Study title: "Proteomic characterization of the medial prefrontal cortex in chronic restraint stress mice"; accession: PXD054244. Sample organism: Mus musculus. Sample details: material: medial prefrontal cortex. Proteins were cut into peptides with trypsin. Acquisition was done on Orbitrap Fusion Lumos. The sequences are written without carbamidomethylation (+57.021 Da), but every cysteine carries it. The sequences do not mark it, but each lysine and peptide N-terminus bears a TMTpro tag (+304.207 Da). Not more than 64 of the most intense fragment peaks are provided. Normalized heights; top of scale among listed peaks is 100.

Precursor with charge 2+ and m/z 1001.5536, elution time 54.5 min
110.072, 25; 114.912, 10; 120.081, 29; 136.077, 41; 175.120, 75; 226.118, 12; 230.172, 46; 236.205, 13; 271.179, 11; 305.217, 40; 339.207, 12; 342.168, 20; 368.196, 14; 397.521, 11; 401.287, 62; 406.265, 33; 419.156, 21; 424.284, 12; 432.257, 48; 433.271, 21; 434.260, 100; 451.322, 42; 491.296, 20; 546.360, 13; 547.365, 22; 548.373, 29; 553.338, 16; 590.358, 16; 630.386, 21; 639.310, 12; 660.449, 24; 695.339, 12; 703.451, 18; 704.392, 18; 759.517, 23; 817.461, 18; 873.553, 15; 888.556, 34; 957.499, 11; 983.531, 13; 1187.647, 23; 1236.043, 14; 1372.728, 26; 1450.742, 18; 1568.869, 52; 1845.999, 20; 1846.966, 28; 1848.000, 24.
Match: EPVGQGEALLGMDLLR
Estimated confidence: 90%
Could also be: -
Mods: only the fixed ones
Formula: C81[13C]7H149N21[15N]2O27S
Calculated mass: 2001.0890 Da
Mass error: +1.8 ppm
Intensity explained: 38%
Bonds covered: 6 of 15
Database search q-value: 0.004
Protein: Secernin-2 (Scrn2, Q8VCA8)
Position in protein: 104-119
Precursor neutral mass: 2001.093 Da
Residues whose order the peaks leave open: P2-V3, G4-Q5, G6-L9, L10-D13
Peak annotations: y1 at 175.120; y2-NH3 at 271.179; whole tag at 305.217; y3 at 401.287; a1 at 406.265; b1 at 434.260; b3 at 630.386; y7 at 817.461; b7-H2O at 983.531; y11 at 1187.647; y13 at 1372.728; y15 at 1568.869